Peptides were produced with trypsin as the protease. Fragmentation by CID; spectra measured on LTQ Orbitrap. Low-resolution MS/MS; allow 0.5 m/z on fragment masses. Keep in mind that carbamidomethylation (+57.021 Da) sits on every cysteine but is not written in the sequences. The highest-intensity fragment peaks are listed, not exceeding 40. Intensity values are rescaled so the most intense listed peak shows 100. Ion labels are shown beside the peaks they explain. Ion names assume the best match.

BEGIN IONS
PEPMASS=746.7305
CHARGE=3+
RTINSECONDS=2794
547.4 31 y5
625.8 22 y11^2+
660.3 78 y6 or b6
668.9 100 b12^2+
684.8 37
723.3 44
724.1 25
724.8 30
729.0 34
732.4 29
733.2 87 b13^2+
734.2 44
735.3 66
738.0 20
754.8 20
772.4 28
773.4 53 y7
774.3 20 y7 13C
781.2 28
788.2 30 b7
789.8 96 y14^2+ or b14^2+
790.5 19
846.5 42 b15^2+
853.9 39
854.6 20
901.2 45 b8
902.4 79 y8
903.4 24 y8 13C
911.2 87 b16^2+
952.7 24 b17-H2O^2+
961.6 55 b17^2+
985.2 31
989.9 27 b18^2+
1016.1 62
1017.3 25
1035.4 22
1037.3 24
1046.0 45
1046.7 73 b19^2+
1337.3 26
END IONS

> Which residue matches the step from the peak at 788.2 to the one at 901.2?
The gap comes to 113.0. The residue that fits is leucine or isoleucine (L/I), residue mass 113.1.

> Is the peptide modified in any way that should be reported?
No, there is none to report.

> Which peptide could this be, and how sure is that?
KAPTFDQLSSNFEILETGIK
Match probability: 99%

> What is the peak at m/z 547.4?
mz=547.4; ion=y5; description=the last 5 residues (ETGIK), charge 1+